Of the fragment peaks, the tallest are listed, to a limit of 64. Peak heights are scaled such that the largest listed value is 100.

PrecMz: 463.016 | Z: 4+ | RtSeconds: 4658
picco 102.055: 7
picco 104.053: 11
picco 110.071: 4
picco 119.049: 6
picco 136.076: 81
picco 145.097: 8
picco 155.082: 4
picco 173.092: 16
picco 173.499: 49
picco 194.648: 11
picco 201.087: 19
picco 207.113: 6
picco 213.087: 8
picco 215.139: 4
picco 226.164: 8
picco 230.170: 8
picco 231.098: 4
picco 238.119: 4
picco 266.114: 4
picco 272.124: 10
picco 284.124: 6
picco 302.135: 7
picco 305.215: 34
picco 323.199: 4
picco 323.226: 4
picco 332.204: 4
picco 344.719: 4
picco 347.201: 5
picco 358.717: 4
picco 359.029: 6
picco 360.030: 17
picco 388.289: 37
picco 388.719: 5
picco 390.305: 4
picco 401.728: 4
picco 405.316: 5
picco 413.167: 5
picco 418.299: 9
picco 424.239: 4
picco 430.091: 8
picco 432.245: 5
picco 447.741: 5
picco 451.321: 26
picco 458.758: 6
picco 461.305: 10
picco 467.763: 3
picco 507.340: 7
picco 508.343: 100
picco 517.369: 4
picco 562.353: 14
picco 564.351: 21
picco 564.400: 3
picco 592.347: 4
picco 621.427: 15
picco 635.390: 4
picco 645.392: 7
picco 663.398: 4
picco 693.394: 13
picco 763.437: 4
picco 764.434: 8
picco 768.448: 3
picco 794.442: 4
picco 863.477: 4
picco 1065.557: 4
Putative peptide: MK(+304.21)ETAEAYLGK(+304.21)
Estimated confidence: very strong
Theoretical neutral mass: 1848.0312 Da
Matched intensity: 62%
Bonds covered: 7 of 10
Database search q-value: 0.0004
Protein: Endoplasmic reticulum chaperone BiP (Hspa5, P20029)
Protein positions: 154-164
Organism: Mus musculus
Neutral mass: 1848.035 Da
Assigned peaks:
102.06 imm(E)
104.05 imm(M)
136.08 imm(Y)
145.10 int TA-CO
155.08 int TA-H2O
173.09 int TA
201.09 int AE
213.09 int ET-H2O
226.16 y1++
231.10 int ET
272.12 int AEA
284.12 int ETA-H2O
302.14 int ETA
305.22 tag ion
347.20 b3++
388.72 b4-H2O++
424.24 b5-H2O++
451.32 y1
458.76 precursor-NH3++++
508.34 y2
562.35 int K(+304.21)E
564.35 b2
621.43 y3
645.39 int K(+304.21)ET-H2O
663.40 int K(+304.21)ET
693.39 b3
794.44 b4
1065.56 b7

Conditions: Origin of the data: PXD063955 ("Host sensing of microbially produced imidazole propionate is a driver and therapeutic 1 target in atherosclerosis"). The sample was sourced from Mus musculus. Protease for the digest: trypsin. The fragmentation method was HCD, and the measurements were made on Orbitrap Fusion.